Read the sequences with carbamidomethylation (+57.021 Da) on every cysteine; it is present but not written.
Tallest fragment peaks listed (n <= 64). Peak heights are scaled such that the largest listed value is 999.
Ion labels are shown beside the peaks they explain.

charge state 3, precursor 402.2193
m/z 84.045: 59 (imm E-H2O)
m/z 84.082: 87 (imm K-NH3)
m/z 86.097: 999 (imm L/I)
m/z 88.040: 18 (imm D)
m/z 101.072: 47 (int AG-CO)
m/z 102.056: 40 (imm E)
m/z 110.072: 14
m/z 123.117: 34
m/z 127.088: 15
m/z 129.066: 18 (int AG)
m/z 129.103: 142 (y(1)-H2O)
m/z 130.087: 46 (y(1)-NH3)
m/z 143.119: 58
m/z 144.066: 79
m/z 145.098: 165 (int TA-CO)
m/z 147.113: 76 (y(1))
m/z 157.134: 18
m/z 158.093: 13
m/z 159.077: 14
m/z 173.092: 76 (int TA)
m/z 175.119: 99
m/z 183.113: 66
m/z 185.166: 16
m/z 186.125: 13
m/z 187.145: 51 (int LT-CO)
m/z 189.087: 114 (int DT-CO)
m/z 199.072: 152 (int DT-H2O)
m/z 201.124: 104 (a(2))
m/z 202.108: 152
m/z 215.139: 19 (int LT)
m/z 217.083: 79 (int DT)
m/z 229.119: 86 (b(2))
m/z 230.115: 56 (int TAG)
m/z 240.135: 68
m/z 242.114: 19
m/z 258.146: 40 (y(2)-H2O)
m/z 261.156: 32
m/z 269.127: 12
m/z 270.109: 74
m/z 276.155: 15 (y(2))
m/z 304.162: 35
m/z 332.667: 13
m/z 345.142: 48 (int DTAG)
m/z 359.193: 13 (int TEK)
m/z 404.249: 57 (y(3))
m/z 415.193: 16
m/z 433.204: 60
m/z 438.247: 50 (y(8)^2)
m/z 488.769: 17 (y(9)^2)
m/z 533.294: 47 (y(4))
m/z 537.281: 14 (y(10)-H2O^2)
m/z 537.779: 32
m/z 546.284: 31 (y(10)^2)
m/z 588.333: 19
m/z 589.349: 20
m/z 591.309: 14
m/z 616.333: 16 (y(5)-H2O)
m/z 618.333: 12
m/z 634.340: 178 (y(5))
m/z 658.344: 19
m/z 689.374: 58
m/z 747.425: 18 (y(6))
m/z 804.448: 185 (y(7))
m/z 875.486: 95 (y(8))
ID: IDTAGLTEKEK
Est. probability: 99%
Mods: none
Calculated mass: 1203.6347 Da
Precursor error: +1.2 ppm
Matched intensity: 75%
Bonds covered: 10 of 10
Source protein: Sperm-associated antigen 1 (SPAG1, Q07617)
Species: Homo sapiens
Precursor neutral mass: 1203.636 Da

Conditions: The origin of the sample is Homo sapiens. The protein sample was treated with trypsin for digestion. MS/MS on Q Exactive HF, fragmentation by HCD.